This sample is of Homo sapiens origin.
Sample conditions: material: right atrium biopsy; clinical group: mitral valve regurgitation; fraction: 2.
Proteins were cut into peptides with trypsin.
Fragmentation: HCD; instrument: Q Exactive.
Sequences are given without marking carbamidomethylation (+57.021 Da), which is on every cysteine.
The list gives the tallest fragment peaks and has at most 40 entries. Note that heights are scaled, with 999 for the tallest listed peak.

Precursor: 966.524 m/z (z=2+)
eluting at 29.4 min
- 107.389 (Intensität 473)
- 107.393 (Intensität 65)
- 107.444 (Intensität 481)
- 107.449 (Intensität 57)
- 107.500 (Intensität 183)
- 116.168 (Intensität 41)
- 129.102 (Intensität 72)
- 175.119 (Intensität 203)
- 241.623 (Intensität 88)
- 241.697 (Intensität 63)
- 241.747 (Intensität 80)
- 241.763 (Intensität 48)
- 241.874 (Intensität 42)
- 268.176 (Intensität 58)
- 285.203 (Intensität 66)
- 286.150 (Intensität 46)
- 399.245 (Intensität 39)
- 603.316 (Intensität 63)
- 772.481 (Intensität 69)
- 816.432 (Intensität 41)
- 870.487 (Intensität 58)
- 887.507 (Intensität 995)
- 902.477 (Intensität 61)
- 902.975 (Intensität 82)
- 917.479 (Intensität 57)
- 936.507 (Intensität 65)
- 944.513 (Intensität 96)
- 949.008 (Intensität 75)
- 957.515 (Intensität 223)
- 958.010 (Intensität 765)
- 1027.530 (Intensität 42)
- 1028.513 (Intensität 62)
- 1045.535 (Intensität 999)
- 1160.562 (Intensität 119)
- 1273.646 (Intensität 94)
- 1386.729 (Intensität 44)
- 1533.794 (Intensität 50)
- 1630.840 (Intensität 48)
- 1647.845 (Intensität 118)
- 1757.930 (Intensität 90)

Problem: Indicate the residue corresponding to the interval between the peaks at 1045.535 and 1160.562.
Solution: The observed gap, 115.027, agrees with the residue mass of aspartate (D), 115.027.

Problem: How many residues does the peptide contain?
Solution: The peptide is 17 residues long.

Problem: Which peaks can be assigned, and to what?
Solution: 175.119 y1; 268.176 b2-NH3; 285.203 b2; 286.150 y2-NH3; 399.245 b3; 603.316 y6; 772.481 b6; 816.432 y8; 870.487 b7-NH3; 887.507 b7; 902.477 y16++; 902.975 y16++ isotope; 917.479 y9; 957.515 p-H2O++; 958.010 p-NH3++; 1027.530 y10-H2O; 1028.513 y10-NH3; 1045.535 y10; 1160.562 y11; 1273.646 y12; 1386.729 y13; 1533.794 y14; 1647.845 y15; 1757.930 b16

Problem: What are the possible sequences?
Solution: KRNFILDQTNVSAAAQR, 99%

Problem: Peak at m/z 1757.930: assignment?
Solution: The m/z 1757.930 peak is b16, meaning the first 16 residues (KRNFILDQTNVSAAAQ), charge 1+.